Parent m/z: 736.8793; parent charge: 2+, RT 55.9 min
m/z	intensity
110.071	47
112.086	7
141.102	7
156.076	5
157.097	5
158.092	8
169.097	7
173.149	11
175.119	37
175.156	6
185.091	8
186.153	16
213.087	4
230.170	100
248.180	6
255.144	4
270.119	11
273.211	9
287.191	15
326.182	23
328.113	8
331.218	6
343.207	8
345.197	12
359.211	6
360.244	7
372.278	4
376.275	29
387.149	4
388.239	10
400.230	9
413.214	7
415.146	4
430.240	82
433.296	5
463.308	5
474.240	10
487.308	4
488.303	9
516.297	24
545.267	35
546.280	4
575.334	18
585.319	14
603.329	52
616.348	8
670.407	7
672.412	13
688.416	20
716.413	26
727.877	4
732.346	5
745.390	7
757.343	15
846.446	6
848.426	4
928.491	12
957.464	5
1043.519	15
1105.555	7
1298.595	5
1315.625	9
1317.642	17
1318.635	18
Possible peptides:
1. [TMT6plex]-GTQSIPN[Deamidated]DSPAR - 99%
Modifications: a TMT 6/10/11-plex tag on the N-terminus and deamidation on N7
Precursor mass error: -2.0 ppm
Intensity explained: 65%
Source protein: Coordinator of PRMT5 and differentiation stimulator (COPRS, Q9NQ92)
Position in protein: 58-69
Neutral mass: 1471.744 Da
Residues whose order the peaks leave open: P6-N7, P10-A11
Annotated peaks: 112.086 (Imm-R-NH3); 141.102 (internal-PA-CO); 157.097 (internal-SP-CO); 158.092 (y_1-NH3); 169.097 (internal-PA); 175.119 (y_1); 185.091 (internal-SP); 213.087 (internal-PN[Deamidated]); 230.170 (tag ion); 287.191 (b_1); 326.182 (y_3-NH3); 328.113 (internal-PN[Deamidated]D); 343.207 (y_3); 360.244 (a_2); 388.239 (b_2); 413.214 (y_4-NH3); 415.146 (internal-PN[Deamidated]DS); 430.240 (y_4); 488.303 (a_3); 516.297 (b_3); 545.267 (y_5); 575.334 (a_4); 585.319 (b_4-H2O); 603.329 (b_4); 688.416 (a_5); 716.413 (b_5); 727.877 (p-H2O++); 757.343 (y_7); 928.491 (b_7); 957.464 (y_9); 1043.519 (b_8)

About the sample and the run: The sample is from Homo sapiens. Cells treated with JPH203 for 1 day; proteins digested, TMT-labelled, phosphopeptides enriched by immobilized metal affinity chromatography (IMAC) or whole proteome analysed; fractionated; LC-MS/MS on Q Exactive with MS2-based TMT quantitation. Digestion enzyme: trypsin. The instrument used was Q Exactive.